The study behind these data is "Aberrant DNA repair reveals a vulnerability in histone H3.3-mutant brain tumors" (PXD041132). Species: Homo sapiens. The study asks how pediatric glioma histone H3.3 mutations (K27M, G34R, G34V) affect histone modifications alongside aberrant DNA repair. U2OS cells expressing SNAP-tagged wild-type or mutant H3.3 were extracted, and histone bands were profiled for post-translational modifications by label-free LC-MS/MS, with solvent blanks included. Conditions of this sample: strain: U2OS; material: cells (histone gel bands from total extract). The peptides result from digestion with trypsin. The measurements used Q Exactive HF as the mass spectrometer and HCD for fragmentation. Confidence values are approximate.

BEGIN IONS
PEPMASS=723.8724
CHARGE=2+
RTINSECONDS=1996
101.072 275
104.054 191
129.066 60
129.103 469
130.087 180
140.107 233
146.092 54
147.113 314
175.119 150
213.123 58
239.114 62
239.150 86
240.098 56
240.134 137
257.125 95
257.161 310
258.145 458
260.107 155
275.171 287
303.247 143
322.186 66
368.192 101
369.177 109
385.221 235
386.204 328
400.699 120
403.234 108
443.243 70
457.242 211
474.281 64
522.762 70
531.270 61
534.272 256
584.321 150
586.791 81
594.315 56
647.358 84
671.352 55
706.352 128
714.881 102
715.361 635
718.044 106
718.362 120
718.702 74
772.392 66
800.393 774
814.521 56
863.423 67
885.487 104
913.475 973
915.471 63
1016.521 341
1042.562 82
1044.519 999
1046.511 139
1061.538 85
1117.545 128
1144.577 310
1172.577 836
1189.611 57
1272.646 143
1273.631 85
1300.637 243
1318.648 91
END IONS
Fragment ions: no assignments
Candidate peptides: unidentified